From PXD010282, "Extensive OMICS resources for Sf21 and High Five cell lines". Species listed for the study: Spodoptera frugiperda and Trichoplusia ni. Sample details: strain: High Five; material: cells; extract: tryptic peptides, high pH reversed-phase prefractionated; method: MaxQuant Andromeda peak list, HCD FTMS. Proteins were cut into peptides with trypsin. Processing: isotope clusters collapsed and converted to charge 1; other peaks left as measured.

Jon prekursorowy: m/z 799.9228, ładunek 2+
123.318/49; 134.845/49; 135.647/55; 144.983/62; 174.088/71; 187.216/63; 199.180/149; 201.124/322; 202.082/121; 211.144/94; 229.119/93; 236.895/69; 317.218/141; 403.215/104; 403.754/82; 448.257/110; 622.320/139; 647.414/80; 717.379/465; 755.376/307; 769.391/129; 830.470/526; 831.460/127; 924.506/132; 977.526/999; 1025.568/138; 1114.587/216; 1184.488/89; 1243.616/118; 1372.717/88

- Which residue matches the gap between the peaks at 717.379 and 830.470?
  It works out to 113.091, which fits leucine or isoleucine (L/I) (residue mass 113.084).

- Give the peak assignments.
  y8 at 977.526 | y7 at 830.470 | y6 at 717.379 | int. IS at 201.124 | y9 at 1114.587 | a2 at 199.180 | b5 at 622.320 | b6 at 769.391 | y10 at 1243.616 | y3 at 403.215

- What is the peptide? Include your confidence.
  LLEEHFISVQPMR 99%

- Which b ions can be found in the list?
  b5 and b6.

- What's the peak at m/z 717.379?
  The peak at m/z 717.379 is y6: the last 6 residues (SVQPMR), charge 1+.